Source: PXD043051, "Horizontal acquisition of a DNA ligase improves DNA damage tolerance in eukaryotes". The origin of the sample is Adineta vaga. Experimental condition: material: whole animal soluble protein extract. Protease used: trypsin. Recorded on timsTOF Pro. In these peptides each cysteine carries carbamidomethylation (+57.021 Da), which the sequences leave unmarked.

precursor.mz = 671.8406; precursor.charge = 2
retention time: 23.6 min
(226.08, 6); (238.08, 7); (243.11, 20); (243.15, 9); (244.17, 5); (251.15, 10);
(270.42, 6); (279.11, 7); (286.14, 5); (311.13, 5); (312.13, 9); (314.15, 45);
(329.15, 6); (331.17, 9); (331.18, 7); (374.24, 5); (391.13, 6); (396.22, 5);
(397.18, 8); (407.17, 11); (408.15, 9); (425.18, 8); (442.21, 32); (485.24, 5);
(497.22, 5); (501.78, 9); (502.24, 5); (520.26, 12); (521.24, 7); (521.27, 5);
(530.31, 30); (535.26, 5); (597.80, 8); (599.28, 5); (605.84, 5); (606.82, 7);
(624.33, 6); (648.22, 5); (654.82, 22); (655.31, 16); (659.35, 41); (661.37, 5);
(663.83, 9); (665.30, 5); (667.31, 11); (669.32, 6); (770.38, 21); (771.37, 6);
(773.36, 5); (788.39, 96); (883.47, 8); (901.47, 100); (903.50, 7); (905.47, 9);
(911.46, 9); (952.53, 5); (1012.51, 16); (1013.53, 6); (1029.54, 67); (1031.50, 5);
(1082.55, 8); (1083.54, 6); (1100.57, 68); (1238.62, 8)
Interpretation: NQAQIEENLQR [very high, 99%]
Elemental formula: C54H91N19O21
Calculated mass: 1341.6637 Da
Precursor error: +2.2 ppm
Share of listed intensity explained: 64%
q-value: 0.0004
Protein match: Uncharacterized protein (XAT740_LOCUS34932, A0A815M5B7)
Residues: 63-73
Precursor neutral mass: 1341.667 Da
Order not fixed by the main ion series: N1-Q2, N8-R11
Identified fragments: 226.08 b2-NH3+ | 243.11 b2+ | 314.15 b3+ | 425.18 b4-NH3+ | 442.21 b4+ | 485.24 int(ENLQ) | 530.31 y4+ | 659.35 y5+ | 667.31 b6-NH3+ | 770.38 y6-H2O+ | 771.37 y6-NH3+ | 788.39 y6+ | 883.47 y7-H2O+ | 901.47 y7+ | 1012.51 y8-NH3+ | 1029.54 y8+ | 1082.55 y9-H2O+ | 1083.54 y9-NH3+ | 1100.57 y9+